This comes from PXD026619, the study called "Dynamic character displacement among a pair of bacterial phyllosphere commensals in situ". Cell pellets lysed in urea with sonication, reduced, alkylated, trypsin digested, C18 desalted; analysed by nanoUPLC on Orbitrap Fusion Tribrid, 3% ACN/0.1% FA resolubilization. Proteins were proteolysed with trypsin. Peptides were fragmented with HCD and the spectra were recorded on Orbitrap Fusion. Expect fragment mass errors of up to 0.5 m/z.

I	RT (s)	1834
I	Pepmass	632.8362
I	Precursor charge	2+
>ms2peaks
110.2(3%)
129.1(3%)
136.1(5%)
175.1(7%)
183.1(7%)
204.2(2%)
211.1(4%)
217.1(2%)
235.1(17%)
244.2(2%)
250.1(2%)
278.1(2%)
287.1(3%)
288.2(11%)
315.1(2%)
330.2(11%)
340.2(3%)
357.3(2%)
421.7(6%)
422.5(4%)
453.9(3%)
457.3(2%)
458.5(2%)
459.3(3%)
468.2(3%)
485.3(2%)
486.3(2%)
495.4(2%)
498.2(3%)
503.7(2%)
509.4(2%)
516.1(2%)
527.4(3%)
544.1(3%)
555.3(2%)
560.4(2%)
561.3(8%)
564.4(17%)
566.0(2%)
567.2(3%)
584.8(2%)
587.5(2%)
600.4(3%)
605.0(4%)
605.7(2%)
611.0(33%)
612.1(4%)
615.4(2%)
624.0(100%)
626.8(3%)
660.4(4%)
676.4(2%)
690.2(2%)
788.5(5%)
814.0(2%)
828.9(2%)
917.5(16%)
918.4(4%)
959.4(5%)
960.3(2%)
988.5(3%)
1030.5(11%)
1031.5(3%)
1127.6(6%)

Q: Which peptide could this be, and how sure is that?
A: {"HPIEQVGSELR": "very high"}

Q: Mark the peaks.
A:
| m/z | ion |
|---|---|
| 175.1 | y1 |
| 288.2 | y2 |
| 561.3 | y5 |
| 660.4 | y6 |
| 788.5 | y7 |
| 917.5 | y8 |
| 1030.5 | y9 |
| 1127.6 | y10 |
| 564.4 | y10 2+ |
| 235.1 | b2 |
| 217.1 | b2-H2O |
| 330.2 | b3-H2O |
| 959.4 | b9-H2O |
| 624.0 | precursor-H2O 2+ |
| 918.4 | y8 13C |
| 1031.5 | y9 13C |

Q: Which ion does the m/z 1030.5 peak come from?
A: The peak at m/z 1030.5 is y9: the last 9 residues (IEQVGSELR), charge 1+.